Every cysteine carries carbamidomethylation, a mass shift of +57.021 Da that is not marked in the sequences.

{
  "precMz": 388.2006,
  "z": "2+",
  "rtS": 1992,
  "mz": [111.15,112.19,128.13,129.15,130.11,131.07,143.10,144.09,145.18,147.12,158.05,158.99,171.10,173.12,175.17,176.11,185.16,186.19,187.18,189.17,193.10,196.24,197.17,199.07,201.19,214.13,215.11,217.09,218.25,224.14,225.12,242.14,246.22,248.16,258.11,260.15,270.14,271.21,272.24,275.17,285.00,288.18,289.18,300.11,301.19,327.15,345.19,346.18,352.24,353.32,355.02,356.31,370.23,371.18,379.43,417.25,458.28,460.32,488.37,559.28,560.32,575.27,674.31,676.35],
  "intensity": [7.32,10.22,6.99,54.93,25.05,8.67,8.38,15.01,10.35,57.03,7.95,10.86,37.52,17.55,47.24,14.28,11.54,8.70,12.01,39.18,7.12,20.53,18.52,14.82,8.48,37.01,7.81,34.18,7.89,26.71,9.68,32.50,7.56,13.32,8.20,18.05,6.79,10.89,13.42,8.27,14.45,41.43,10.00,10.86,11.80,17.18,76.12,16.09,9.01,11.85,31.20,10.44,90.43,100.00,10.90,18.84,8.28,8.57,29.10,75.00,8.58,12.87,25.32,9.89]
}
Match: TDAAELR
Est. probability: 0.99
Formula: C31H54N10O13 | Calculated monoisotopic mass: 774.3872 Da | Backbone bonds with an ion: 5 of 6 | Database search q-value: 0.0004 | Precursor neutral mass: 774.387 Da
Interpreted peaks:
  158.05 y1-NH3
  175.17 y1
  189.17 a2
  199.07 b2-H2O
  217.09 b2
  260.15 a3
  270.14 b3-H2O
  271.21 y2-NH3 or y5-H2O++
  288.18 y2 or b3
  379.43 prec-H2O++
  417.25 y3
  488.37 y4
  559.28 y5
  560.32 y5 isotope
  674.31 y6

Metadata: The analysed material came from Salmonella phage SPN3US. Sample details: material: cells; medium: M9CA medium with glucose. The protease used was trypsin. Spectra from Orbitrap Fusion Lumos. Fragment m/z values are accurate only to about 0.5.